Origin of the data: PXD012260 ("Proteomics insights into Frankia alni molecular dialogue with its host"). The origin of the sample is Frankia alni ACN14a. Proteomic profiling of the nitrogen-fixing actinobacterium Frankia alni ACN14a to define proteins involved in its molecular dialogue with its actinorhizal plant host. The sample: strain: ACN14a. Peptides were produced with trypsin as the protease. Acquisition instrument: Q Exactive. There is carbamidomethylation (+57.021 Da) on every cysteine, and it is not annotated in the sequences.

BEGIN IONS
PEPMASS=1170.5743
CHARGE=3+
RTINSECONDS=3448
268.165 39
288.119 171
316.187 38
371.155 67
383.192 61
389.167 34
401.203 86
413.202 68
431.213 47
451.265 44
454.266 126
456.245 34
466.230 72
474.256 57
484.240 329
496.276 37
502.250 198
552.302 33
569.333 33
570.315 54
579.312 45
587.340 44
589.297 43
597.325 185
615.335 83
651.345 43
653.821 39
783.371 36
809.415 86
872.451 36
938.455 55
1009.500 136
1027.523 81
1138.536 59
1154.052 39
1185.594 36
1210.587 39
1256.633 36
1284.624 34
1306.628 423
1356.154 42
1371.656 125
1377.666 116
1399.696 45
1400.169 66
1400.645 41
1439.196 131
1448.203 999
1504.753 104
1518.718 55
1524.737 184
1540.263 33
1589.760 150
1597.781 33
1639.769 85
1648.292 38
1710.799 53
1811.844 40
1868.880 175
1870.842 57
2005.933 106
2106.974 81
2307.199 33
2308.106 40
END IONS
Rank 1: TLTDALPSGSFLSLTHGTADFAPAEAESAAEIYR [firm]
Chemical formula: C155H237N39O54; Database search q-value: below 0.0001; Protein match: Methyltransferase (FRAAL4035, Q0RIJ1); Species: Frankia alni; Precursor neutral mass: 3508.701 Da
Fragment annotation: 288.12 int(TDA) | 316.19 b3 | 401.20 int(LTDA) | 413.20 b4-H2O | 431.21 b4 | 451.27 y3 | 474.26 a5 | 484.24 b5-H2O | 502.25 b5 | 587.34 a6 | 589.30 int(PSGSFL) | 597.33 b6-H2O | 615.34 b6 | 651.35 y5 | 653.82 y12++ | 809.42 y7 | 938.46 y8 | 1009.50 y9 | 1138.54 y10 | 1154.05 y22++ | 1210.59 y23++ | 1306.63 y12 | 1356.15 y26++ | 1377.67 y13 | 1439.20 y28-H2O++ | 1448.20 y28++ | 1504.75 y29++ | 1524.74 y14 | 1540.26 y30++ | 1597.78 y31++ | 1639.77 y15 | 1648.29 y32++ | 1710.80 y16 | 1811.84 y17 | 1868.88 y18 | 2005.93 y19 | 2106.97 y20